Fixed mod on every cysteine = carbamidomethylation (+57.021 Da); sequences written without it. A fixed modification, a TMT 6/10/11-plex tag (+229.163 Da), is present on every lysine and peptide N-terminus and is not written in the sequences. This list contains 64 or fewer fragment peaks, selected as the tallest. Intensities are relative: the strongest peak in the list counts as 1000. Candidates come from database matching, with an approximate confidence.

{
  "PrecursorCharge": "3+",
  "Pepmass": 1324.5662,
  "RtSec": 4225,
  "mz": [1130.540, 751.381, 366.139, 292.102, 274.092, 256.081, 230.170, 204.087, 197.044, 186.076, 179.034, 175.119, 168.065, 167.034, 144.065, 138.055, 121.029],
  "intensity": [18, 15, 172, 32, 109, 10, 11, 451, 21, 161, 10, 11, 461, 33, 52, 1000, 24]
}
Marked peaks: no assignments
Interpretation: no reliable match

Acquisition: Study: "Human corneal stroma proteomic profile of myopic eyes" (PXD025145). The sample comes from Homo sapiens. Experimental condition: run type: fraction series; material: corneal stroma tissue (surgical lenticule); clinical group: myopia; tmt channels: low myopia (3 pools) and high myopia (3 pools); fraction: fraction 5. Cleavage enzyme: trypsin. Instrument used: Q Exactive. Fragmentation used: HCD.